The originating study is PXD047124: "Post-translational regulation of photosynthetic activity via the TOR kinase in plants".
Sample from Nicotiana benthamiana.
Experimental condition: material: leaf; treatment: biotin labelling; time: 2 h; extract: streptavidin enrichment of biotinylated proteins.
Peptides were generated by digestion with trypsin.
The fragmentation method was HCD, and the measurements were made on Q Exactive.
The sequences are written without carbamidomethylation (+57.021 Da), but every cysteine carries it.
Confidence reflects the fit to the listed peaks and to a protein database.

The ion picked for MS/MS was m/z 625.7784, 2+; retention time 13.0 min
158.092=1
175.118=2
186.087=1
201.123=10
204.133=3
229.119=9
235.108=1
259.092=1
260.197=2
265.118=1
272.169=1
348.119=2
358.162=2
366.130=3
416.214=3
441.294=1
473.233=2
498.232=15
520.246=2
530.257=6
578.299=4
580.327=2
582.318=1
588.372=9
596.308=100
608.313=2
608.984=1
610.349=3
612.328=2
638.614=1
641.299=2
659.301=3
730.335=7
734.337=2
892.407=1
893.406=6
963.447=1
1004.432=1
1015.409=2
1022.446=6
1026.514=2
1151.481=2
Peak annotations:
a2: 201.123
y2: 204.133
b2: 229.119
b3: 358.162
y4: 416.214
y5: 473.233
y6: 530.257
y7-18: 641.299
y7: 659.301
y8: 730.335
y9: 893.406
y10-18: 1004.432
y10: 1022.446
y11: 1151.481
Rank 1: VEEYAEGGPN[Deamidated]GK [strong, 95%]
Formula: C53H79N13O22; Theoretical neutral mass: 1249.5463 Da; Share of listed intensity explained: 27%; Cleavages seen: 9 of 11; Protein: ADP-ribosylation factor GTPase-activating protein AGD6 (LOC107761508, A0A1S3X678); Position in protein: 336-347; Observed mass: 1249.542 Da